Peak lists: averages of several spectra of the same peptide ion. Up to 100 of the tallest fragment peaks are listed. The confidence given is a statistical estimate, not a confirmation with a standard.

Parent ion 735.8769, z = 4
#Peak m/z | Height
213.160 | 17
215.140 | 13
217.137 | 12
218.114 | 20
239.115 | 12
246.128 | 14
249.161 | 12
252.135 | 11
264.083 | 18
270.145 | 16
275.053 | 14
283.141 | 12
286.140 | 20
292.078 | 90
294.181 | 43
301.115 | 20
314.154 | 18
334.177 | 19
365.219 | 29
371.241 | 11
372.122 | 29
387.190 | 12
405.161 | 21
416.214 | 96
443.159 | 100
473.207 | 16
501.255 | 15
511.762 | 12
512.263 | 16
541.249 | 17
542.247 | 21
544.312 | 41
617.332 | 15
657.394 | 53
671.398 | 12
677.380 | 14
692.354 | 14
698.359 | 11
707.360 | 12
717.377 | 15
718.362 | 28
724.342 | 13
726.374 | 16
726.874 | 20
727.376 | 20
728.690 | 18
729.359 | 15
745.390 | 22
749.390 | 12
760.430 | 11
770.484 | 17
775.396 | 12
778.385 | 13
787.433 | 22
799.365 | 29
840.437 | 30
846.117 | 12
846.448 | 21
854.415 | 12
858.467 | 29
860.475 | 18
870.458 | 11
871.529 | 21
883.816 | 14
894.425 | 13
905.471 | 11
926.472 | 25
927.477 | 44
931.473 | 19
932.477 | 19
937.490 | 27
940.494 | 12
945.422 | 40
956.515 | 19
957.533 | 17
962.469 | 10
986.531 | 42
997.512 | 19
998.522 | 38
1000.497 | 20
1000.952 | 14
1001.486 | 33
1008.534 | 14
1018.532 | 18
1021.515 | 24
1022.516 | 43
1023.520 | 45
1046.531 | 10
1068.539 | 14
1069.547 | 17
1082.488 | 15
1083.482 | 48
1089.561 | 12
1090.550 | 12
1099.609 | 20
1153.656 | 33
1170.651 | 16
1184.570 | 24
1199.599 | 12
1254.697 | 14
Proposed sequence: MC[Carbamidomethyl]IFQHQYLAEHKTPGQTLLKPTAQ
Assignment confidence: confident
Matched intensity: 29%; Source protein: Spermidine N(1)-acetyltransferase (speG, P0A951); Location: 162-186; Taxon: Escherichia coli; Stretches of unproven order: M1-C2, F4-Q7, Y8-L9, A10-E11, H12-K13, P15-Q17, P22-T23, A24-Q25
What each peak is: y2 at 218.11, y4 at 416.21, y5 at 544.31, y6 at 657.39, y7 at 770.48, y8 at 871.53, y11 at 1153.66, y12 at 1254.70, y14^2 at 760.43, y16^2 at 860.48, y22^3 at 846.12, y23^3 at 883.82, b2 at 292.08, b3 at 405.16, b7 at 945.42, b7^2 at 473.21, b14^2 at 894.43, b18^3 at 724.34, b16-18^2 at 962.47, a2 at 264.08, internal PTA-18 at 252.14, internal PTA at 270.15, internal PGQ at 283.14, internal FQHQ at 541.25, y22^3+i at 846.45

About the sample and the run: Taxonomy: Escherichia coli. Tandem mass spectra were obtained by HCD.